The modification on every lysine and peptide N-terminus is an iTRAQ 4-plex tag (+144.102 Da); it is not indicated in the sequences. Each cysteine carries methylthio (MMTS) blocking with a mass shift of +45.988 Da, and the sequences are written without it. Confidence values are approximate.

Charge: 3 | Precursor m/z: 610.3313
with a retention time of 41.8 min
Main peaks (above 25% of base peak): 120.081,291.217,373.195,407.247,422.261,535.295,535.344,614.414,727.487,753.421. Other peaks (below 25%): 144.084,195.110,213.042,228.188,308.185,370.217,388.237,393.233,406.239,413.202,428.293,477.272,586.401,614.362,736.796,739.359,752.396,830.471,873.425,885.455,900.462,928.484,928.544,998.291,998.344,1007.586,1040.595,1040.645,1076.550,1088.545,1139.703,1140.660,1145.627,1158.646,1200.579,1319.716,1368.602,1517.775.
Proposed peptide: YVQPPEAFSMLMK
ID confidence: 95%
Mods: only the fixed ones | Chemical formula: C79[13C]6H133N17[15N]2O21S2 | Precursor error: +11.7 ppm | Explained intensity: 47% | Backbone bonds with an ion: 6 of 12 | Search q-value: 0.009 | Protein: Ferredoxin-like protein (COLO4_21140, A0A1R3IV69) | Protein positions: 115-127 | Protein's organism: Corchorus olitorius | Observed mass: 1827.972 Da | Stretches of unproven order: Y1-V2, P4-F8, S9-M10
Peak annotations:
- b3, 535.295
- imm F, 120.081
- y1, 291.217
- y5, 753.421
- y3, 535.344
- y2, 422.261
- b2, 407.247
- y12-18^2+, 752.396
- b8, 1076.550

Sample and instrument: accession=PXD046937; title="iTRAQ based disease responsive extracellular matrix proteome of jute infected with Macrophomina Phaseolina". Organism(s): Corchorus olitorius. Enzymatic digestion was performed using trypsin. Measured on TripleTOF 6600.